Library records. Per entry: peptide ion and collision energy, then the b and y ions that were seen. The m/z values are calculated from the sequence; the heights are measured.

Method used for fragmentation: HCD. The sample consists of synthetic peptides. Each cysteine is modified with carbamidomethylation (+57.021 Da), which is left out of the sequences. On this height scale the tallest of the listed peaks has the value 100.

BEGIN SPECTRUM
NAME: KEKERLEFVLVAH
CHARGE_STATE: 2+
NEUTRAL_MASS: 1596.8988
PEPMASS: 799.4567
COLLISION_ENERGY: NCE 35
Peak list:
picco 156.0768: 100 y1
picco 227.1139: 43 y2
picco 258.1448: 1 b2
picco 326.1823: 8 y3
picco 386.2398: 1 b3
picco 439.2664: 4 y4
picco 457.2587: 1 b7^2
picco 530.7929: 7 b8^2
picco 580.3271: 23 b9^2
picco 636.8691: 23 b10^2
picco 671.3835: 3 b5
picco 686.4034: 8 b11^2
picco 721.9219: 3 b12^2
picco 784.4676: 1 b6
picco 913.5101: 5 b7
picco 1060.5786: 4 b8
picco 1159.6470: 9 b9
picco 1272.7311: 12 b10
picco 1371.7994: 8 b11
picco 1442.8365: 8 b12
END SPECTRUM

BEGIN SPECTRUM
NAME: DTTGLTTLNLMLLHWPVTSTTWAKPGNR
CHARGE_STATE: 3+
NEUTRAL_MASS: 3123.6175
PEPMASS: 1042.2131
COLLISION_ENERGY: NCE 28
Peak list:
picco 175.1190: 39 y1
picco 217.0819: 26 b2
picco 318.1296: 4 b3
picco 375.1510: 43 b4
picco 443.2361: 60 y4
picco 488.2351: 32 b5
picco 589.2828: 22 b6
picco 609.8149: 7 y11^2
picco 642.3682: 22 y6
picco 690.3304: 12 b7
picco 707.8755: 37 y13^2
picco 800.9152: 28 y14^2
picco 828.4475: 16 y7
picco 869.4446: 29 y15^2
picco 925.9866: 18 y16^2
picco 929.4952: 22 y8
picco 982.5287: 22 y17^2
picco 1030.5415: 41 b10
picco 1030.5428: 41 y9
picco 1048.0482: 27 b19^2
picco 1048.0490: 27 y18^2
picco 1104.5909: 27 y19^2
picco 1117.5748: 13 y10
picco 1161.6124: 51 y20^2
picco 1218.1544: 40 y21^2
picco 1268.6783: 52 y22^2
picco 1274.6660: 13 b12
picco 1317.6909: 9 y12
picco 1319.2021: 91 y23^2
picco 1375.7441: 23 y24^2
picco 1404.2549: 21 y25^2
picco 1414.7438: 100 y13
picco 1600.8230: 29 y14
END SPECTRUM

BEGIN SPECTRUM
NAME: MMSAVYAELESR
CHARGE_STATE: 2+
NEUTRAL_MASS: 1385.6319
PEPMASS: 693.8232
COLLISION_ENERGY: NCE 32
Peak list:
picco 175.1190: 12 y1
picco 262.1510: 10 y2
picco 263.0883: 17 b2
picco 350.1203: 13 b3
picco 391.1936: 2 y3
picco 421.1574: 3 b4
picco 504.2776: 46 y4
picco 633.3203: 24 y5
picco 704.3574: 35 y6
picco 867.4207: 100 y7
picco 966.4891: 37 y8
picco 1037.5262: 24 y9
picco 1124.5582: 69 y10
picco 1255.5988: 7 y11
END SPECTRUM

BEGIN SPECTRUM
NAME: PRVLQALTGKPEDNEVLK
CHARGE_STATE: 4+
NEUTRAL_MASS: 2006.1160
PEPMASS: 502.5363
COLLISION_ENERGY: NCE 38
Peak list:
picco 147.1128: 45 y1
picco 177.1184: 3 b3^2
picco 233.6604: 7 b4^2
picco 254.1611: 35 b2
picco 260.1969: 29 y2
picco 297.6897: 28 b5^2
picco 333.2083: 7 b6^2
picco 353.2296: 29 b3
picco 359.2653: 6 y3
picco 466.3136: 64 b4
picco 472.2402: 26 y8^2
picco 536.2877: 16 y9^2
picco 594.3722: 49 b5
picco 602.3508: 15 y5
picco 615.3223: 18 y11^2
picco 665.4093: 64 b6
picco 671.8643: 7 y12^2
picco 717.3777: 14 y6
picco 846.4203: 12 y7
picco 943.4731: 100 y8
picco 1128.5895: 5 y10
END SPECTRUM

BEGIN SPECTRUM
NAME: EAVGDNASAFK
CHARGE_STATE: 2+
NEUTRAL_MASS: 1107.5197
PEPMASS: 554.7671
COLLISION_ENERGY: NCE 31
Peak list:
picco 147.1128: 12 y1
picco 201.0870: 34 b2
picco 294.1812: 12 y2
picco 300.1554: 3 b3
picco 365.2183: 8 y3
picco 405.1931: 1 y8^2
picco 452.2504: 12 y4
picco 454.7273: 15 y9^2
picco 523.2875: 10 y5
picco 637.3304: 18 y6
picco 752.3574: 19 y7
picco 809.3788: 100 y8
picco 908.4472: 25 y9
picco 979.4843: 2 y10
END SPECTRUM

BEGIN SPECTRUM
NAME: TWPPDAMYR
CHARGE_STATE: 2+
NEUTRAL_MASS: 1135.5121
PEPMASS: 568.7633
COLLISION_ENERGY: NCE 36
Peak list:
picco 175.1190: 22 y1
picco 288.1343: 20 b2
picco 338.1823: 2 y2
picco 376.6734: 48 y6^2
picco 425.1998: 63 y7^2
picco 469.2228: 2 y3
picco 540.2599: 56 y4
picco 655.2868: 31 y5
picco 752.3396: 100 y6
picco 849.3923: 79 y7
END SPECTRUM